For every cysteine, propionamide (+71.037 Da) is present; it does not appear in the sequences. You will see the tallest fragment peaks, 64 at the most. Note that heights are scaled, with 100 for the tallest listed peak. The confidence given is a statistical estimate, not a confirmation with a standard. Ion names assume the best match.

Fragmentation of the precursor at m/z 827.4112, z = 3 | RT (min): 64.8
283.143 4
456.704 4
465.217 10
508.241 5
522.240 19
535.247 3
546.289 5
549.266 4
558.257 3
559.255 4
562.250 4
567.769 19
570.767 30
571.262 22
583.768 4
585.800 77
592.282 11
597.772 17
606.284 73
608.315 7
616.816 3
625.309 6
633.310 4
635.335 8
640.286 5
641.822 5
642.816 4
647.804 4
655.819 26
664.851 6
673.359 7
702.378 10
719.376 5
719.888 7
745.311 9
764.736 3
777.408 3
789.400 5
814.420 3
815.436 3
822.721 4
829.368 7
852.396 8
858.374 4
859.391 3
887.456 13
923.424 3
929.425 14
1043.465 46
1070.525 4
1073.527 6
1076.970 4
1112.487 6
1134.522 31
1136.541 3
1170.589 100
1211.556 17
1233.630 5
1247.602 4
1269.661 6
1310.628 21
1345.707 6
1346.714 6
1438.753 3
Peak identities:
546.289  y4
702.378  y6
887.456  y8
1073.527  y9
1170.589  y10
585.800  y10²⁺
1269.661  y11
635.335  y11²⁺
719.376  y13²⁺
571.262  b6
745.311  b7
929.425  b9
465.217  b9²⁺
1043.465  b10
522.240  b10²⁺
570.767  b11²⁺
1211.556  b12
606.284  b12²⁺
1310.628  b13
655.819  b13²⁺
456.704  b9-NH3²⁺
562.250  b11-NH3²⁺
597.772  b12-NH3²⁺
608.315  PAVPWG internal
625.309  PWGQGV internal
Likeliest peptide: RGNAGDCLANPAVPWGQGVEIER - secure, 99%
Calculated mass: 2479.2026 Da; Error: +3.7 ppm; Protein match: Glutamate receptor 2 (GRIA2, P42262); Protein positions: 324-346; Species: Homo sapiens; Order not shown by the fragments: R1-D6, L8-A9, G16-Q17, G18-V19, E20-R23

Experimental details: The biological material was derived from Homo sapiens. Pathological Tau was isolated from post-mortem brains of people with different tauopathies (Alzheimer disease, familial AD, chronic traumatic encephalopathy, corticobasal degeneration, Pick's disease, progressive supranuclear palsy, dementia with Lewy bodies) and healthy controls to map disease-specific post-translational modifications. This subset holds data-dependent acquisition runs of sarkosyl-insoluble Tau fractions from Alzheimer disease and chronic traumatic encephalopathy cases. The proteins had been digested by trypsin. Spectra were acquired on timsTOF Pro.